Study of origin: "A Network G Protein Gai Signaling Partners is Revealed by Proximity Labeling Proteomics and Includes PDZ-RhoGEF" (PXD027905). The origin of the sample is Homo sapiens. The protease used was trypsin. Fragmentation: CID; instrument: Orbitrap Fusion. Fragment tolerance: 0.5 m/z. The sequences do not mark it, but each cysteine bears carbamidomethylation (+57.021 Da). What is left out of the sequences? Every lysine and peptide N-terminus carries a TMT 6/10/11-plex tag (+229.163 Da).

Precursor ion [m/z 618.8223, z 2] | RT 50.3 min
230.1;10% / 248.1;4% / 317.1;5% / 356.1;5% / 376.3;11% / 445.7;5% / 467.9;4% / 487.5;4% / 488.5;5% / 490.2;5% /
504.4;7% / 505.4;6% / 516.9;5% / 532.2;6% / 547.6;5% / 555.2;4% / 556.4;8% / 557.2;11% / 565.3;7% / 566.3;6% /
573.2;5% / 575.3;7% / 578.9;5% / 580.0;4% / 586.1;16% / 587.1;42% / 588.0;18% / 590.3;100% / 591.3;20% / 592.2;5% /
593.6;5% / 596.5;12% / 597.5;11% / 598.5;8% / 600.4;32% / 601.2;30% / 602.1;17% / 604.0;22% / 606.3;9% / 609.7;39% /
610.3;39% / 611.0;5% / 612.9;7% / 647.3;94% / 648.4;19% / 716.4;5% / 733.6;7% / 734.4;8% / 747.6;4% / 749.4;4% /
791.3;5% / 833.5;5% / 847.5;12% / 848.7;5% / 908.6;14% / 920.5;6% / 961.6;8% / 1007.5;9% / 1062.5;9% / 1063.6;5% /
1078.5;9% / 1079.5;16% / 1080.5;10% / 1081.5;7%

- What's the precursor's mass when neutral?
  Neutral mass: 1235.630 Da; formula: (m/z − 1.00728) × 2.

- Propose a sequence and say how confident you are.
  {"SSQDSLNTR": "99%"}

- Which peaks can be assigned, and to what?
  317.1: b(1); 376.3: a(2); 504.4: a(3); 532.2: b(3); 590.3: y(5); 591.3: y(5) isotope; 609.7: precursor-H2O++; 647.3: b(4); 648.4: b(4) isotope; 716.4: b(5)-H2O; 734.4: b(5); 833.5: y(7); 847.5: b(6); 920.5: y(8); 961.6: b(7); 1062.5: b(8); 1063.6: b(8) isotope

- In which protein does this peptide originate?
  E3 ubiquitin-protein ligase MARCHF7 (MARCHF7, Q9H992), residues 299 to 307.